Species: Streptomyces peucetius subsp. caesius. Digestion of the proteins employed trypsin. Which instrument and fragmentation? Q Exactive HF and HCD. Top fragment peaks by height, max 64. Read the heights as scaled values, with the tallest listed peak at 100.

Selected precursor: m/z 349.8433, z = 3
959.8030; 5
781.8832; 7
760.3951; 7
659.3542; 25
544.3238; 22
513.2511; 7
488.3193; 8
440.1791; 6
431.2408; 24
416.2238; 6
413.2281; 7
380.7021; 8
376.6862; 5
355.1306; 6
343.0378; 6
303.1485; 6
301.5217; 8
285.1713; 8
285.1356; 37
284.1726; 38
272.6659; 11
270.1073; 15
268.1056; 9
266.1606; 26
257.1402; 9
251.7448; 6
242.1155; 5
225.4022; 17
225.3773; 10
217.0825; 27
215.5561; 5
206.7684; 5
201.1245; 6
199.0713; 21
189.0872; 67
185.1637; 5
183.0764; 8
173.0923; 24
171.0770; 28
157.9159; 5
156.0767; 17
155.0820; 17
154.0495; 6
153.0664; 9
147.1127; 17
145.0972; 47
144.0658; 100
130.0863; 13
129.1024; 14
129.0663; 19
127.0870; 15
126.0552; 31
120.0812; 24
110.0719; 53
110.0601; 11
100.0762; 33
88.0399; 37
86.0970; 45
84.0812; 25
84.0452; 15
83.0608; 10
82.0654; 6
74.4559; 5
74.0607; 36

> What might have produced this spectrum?
DTATDLFHK, probability 0.99

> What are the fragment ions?
74.06 y1(2+), 84.08 immonium K-17, 86.10 immonium L/I, 88.04 a1, 110.07 immonium H, 120.08 immonium F, 129.10 y1-18, 130.09 y1-17, 145.10 int(TA-28), 147.11 y1, 155.08 int(TA-18), 173.09 int(TA), 189.09 a2, 199.07 b2-18, 217.08 b2, 257.14 int(FH-28), 266.16 y2-18, 270.11 b3-18, 272.67 y4(2+), 284.17 y2, 285.14 int(FH), 380.70 y6(2+), 413.23 y3-18, 416.22 y7(2+), 431.24 y3, 544.32 y4, 659.35 y5, 760.40 y6

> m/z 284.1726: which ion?
The peak at m/z 284.1726 is assigned to y2, which represents the last 2 residues (HK), charge 1+.

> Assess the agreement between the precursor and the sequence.
Referenced to the computed m/z of 349.8417, the error is +4.6 ppm.